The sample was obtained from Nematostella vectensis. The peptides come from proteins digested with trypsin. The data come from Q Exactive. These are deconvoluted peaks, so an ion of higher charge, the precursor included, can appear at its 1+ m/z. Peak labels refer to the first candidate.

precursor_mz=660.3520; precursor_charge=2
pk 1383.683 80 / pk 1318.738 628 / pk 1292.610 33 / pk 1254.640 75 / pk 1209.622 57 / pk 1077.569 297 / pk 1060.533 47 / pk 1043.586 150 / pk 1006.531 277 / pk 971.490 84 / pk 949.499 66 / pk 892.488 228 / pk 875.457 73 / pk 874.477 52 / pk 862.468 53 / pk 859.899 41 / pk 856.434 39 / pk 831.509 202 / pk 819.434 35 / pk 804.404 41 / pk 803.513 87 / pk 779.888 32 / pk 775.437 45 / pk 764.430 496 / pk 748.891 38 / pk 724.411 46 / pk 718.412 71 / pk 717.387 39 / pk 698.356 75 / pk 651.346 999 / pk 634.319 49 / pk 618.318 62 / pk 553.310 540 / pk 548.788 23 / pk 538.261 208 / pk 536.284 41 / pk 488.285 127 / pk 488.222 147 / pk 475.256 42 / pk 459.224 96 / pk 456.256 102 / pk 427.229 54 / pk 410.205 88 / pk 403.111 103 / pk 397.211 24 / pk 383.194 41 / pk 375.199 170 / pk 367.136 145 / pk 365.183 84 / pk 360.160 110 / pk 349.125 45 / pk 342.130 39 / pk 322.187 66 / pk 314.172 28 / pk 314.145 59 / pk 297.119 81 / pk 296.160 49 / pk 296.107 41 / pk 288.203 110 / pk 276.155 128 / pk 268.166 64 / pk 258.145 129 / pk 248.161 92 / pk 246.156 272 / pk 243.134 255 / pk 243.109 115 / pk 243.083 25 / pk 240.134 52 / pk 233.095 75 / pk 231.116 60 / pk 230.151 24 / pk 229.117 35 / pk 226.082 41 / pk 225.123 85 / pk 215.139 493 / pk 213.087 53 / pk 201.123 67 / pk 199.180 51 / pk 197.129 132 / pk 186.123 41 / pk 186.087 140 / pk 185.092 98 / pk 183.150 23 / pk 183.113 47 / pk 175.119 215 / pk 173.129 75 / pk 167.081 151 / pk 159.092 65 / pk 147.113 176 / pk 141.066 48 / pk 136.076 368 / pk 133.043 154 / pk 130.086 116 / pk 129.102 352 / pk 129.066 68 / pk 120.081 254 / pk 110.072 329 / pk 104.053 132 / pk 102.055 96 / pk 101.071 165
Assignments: {"y1": 175.119, "y2": 246.156, "y3": 375.199, "y4": 488.285, "y5": 651.346, "y6": 764.430, "y7": 892.488, "y8": 1006.531, "y9": 1077.569, "b2": 243.134, "b3": 314.172, "y5-NH3": 634.319, "y7-H2O": 874.477, "y7-NH3": 875.457, "y9-NH3": 1060.533, "b2-H2O": 225.123, "b3-H2O": 296.160, "b4-H2O": 410.205, "b5-H2O": 538.261, "a1": 102.055, "a2": 215.139, "ANQ internal": 314.145, "LANQ internal": 427.229, "Q immonium": 101.071, "Y immonium": 136.076}
Best match: ELANQIYLEAR
Conf.: high
Other possibilities: nothing close
Mods: none
Formula: C58H94N16O19
Precursor error: +1.0 ppm
Explained intensity: 42%
Backbone bonds with an ion: 9 of 10
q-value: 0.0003
Precursor neutral mass: 1318.689 Da
Residues the ladder does not order: E1-L2